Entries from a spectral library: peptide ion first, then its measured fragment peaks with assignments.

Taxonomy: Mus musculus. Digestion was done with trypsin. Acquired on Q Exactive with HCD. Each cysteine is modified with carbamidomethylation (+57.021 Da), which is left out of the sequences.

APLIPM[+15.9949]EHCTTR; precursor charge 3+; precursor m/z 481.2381
130.087	158	?
136.076	206	?
141.103	379	a2
147.113	275	?
169.098	288	b2
175.119	151	y1
181.097	85	?
183.150	580	?
185.166	345	?
199.181	261	?
211.145	589	?
213.160	94	?
240.136	110	?
245.097	115	?
260.198	101	?
276.171	77	y2
282.182	143	b3
294.182	213	?
324.229	122	PLI internal
374.139	86	PM[+15.9949]E internal
407.267	76	?
472.779	104	?
492.224	478	y8-CH4SO++
515.221	79	y8-H2O++
524.223	999	y8++
537.247	168	y4
548.767	97	y9-CH4SO++
570.304	82	?
580.769	98	y9++
617.400	126	?
674.308	221	y5
704.439	252	?
748.374	470	?
803.346	217	y6
815.471	94	?
833.479	267	?
861.463	105	?
886.390	89	y7-CH4SO
983.437	270	y8-CH4SO
1047.440	202	y8
Match probability: 99%